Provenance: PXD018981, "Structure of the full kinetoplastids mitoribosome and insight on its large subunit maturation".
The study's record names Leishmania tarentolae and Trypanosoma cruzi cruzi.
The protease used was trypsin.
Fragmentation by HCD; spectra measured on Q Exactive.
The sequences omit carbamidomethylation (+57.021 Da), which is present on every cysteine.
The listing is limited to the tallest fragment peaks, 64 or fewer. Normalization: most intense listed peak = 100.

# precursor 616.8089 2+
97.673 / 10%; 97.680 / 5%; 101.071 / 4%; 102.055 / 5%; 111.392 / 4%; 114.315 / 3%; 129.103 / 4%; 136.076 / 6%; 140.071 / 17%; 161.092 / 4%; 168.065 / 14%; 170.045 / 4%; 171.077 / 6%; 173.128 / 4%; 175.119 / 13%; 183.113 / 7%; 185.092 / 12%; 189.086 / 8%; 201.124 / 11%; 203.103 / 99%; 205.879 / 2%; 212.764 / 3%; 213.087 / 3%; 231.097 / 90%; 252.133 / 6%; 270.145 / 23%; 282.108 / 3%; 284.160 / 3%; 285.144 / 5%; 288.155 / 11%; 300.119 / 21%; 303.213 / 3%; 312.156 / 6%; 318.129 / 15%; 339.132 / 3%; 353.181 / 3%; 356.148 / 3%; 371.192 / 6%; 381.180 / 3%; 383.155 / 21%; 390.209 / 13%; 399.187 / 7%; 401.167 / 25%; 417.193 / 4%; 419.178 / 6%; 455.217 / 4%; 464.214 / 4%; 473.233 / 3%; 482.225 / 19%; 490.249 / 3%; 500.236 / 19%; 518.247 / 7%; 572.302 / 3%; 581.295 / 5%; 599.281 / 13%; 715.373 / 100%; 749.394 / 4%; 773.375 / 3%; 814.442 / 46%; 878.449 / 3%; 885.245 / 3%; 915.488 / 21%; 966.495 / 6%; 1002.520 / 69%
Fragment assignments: 175.119 y1 +R, 390.209 y3 +NT, 715.373 y6 +VPE, 814.442 y7 +V, 915.488 y8 +T, 1002.520 y9 +S, 231.097 b2 +TE, 318.129 b3 +S, 419.178 b4 +T, 518.247 b5 +V, 599.281 y5-NH3, 213.087 b2-H2O, 300.119 b3-H2O, 401.167 b4-H2O, 500.236 b5-H2O, 203.103 a2, 490.249 a5, 161.092 int. ST-CO, 171.077 int. ST-H2O, 173.128 int. TV-CO, 183.113 int. TV-H2O, 189.086 int. ST, 201.124 int. TV, 270.145 int. STV-H2O, 288.155 int. STV, 102.055 imm. E
Best candidate: TESTVVPENTR, probability 99%
Mods: none
Chemical formula: C50H85N15O21
Monoisotopic mass: 1231.6044 Da
Mass error: -1.0 ppm
Cleavages seen: 6 of 10
Precursor neutral mass: 1231.603 Da